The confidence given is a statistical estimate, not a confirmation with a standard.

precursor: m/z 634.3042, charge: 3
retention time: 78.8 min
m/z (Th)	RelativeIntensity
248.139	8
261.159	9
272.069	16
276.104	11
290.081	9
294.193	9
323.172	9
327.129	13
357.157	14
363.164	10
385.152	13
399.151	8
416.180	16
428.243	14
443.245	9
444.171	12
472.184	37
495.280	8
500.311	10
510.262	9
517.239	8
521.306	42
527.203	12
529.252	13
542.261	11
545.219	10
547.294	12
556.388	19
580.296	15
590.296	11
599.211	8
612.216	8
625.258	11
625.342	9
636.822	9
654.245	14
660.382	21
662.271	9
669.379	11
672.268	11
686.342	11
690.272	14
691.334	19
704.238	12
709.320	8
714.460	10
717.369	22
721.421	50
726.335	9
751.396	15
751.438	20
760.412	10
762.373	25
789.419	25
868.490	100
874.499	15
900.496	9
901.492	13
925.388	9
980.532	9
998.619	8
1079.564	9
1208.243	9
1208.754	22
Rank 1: EC(cam)LSEANTQFSLNLFK (prob. 0.90)
Mods: carbamidomethylation on C2
Monoisotopic mass: 1899.9037 Da
Precursor mass error: -6.8 ppm
Matched intensity: 32%
Bonds covered: 5 of 15
Order not fixed by the main ion series: E1-C2, L3-A6, N7-Q9, S11-L12, N13-K16
Fragment ions: 868.490 y7, 721.421 y6, 521.306 y4, 472.184 b4-H2O, 272.069 b2-H2O, 690.272 b6, 385.152 b3-H2O, 672.268 b6-H2O, 363.164 internal QFS, 261.159 y4^2, 290.081 b2

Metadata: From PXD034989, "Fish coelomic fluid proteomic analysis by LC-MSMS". The digesting enzyme was trypsin. The spectra were recorded on timsTOF Pro.